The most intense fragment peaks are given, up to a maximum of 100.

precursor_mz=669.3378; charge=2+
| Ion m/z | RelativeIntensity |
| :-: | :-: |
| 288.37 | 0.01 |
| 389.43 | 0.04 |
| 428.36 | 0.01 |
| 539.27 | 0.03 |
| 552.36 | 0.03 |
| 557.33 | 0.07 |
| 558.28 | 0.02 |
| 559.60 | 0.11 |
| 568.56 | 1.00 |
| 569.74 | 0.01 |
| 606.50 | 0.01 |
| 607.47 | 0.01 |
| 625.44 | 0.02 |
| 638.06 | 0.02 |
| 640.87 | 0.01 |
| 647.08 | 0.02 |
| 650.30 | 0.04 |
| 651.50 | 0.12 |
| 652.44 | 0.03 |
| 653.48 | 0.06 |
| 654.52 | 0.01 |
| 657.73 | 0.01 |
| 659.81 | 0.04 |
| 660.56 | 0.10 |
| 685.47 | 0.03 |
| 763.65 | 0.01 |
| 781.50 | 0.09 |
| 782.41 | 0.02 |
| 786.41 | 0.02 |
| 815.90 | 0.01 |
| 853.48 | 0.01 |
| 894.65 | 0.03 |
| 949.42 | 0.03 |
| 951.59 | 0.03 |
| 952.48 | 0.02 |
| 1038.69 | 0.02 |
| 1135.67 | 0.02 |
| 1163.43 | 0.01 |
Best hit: SDPSGLQTYTLR - very high
Formula: C57H92N16O21
Theoretical neutral mass: 1336.6623 Da
Precursor mass error: -0.9 ppm
Share of listed intensity explained: 79%
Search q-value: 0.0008
Peak labels: 389.43 = y3; 539.27 = b6-H2O; 552.36 = y4; 557.33 = b6; 558.28 = b6 M+1; 559.60 = y10-H2O^2+; 568.56 = y10^2+; 653.48 = y5; 654.52 = y5 M+1; 660.56 = p-H2O^2+; 685.47 = b7; 781.50 = y6; 782.41 = y6 M+1; 786.41 = b8; 894.65 = y7; 949.42 = b9; 951.59 = y8; 952.48 = y8 M+1

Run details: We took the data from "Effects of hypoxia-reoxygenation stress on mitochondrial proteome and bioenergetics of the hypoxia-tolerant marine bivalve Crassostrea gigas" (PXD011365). Source organism: Magallana gigas. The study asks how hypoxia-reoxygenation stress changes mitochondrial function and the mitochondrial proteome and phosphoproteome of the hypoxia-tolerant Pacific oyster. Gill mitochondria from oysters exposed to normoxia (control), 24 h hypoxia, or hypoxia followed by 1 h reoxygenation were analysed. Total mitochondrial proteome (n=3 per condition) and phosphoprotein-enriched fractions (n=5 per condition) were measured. Sample details: material: gill mitochondria. Digestion protease: trypsin. Fragmented by CID. MS2 resolution: low (0.5 m/z tolerance).